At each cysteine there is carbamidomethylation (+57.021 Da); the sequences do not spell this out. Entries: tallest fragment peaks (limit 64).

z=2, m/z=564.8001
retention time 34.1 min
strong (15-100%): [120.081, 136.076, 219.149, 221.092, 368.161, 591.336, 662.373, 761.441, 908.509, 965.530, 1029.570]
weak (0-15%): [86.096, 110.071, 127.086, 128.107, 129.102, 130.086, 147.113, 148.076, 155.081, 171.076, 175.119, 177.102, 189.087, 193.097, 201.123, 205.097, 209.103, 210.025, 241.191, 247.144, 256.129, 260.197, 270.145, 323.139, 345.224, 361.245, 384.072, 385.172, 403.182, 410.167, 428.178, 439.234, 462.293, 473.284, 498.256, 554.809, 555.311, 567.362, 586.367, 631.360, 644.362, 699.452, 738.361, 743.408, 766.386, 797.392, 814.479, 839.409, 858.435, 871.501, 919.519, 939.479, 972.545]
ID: YGFVAETTLK, probability 0.99
Modifications: none
Formula: C53H81N11O16
Theoretical neutral mass: 1127.5863 Da
Error: -0.6 ppm
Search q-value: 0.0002
Protein: Peptidyl-tRNA hydrolase (pth, A0A2G8I5I4)
Protein positions: 44-53
Protein's organism: Prevotella intermedia
Residues whose order the peaks leave open: none
Peak labels: {"86.096": "Imm-L/I", "120.081": "Imm-F", "129.102": "y1-H2O+", "130.086": "y1-NH3+", "136.076": "Imm-Y", "147.113": "y1+", "177.102": "int GF-CO", "193.097": "a2+", "205.097": "int GF", "219.149": "int FV-CO", "221.092": "b2+", "247.144": "int FV", "260.197": "y2+", "361.245": "y3+", "368.161": "b3+", "403.182": "int AETT", "462.293": "y4+", "591.336": "y5+", "644.362": "y6-H2O+", "662.373": "y6+", "761.441": "y7+", "908.509": "y8+", "965.530": "y9+"}

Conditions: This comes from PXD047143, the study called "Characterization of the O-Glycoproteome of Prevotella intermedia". The sample was obtained from Prevotella intermedia ATCC 25611 = DSM 20706. Conditions of this sample: strain: ATCC 25611. Enzyme: trypsin. Acquisition details: instrument Orbitrap Fusion Lumos, fragmentation HCD.